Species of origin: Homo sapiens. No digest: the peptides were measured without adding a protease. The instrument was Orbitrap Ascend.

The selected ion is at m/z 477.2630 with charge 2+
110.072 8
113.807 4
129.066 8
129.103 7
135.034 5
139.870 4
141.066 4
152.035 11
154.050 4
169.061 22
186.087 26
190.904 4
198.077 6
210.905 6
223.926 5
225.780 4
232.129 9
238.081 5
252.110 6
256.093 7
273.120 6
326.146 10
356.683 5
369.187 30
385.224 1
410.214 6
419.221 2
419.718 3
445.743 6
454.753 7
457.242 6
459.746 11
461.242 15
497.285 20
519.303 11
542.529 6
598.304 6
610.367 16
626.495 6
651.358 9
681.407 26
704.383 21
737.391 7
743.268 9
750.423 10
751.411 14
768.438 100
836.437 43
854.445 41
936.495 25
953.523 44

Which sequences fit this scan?
GQSAIKHNV, probability 99%

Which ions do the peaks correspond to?
immonium H 110.072
b2-NH3 169.061
b2 186.087
y2 232.129
int. HN 252.110
b3-NH3 256.093
b3 273.120
b4-H2O 326.146
y3 369.187
b8-NH3(2+) 410.214
b5 457.242
y4 497.285
y5 610.367
y6 681.407
b7-H2O 704.383
y7-H2O 750.423
y7-NH3 751.411
y7 768.438
b8 836.437
precursor 953.523

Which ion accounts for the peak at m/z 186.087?
Identity of m/z 186.087: b2 - the first 2 residues (GQ), charge 1+.

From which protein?
Nuclear receptor corepressor 1 (NCOR1, O75376), residues 1395 to 1403.

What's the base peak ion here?
The signal at m/z 768.438 is annotated y7: the last 7 residues (SAIKHNV), charge 1+.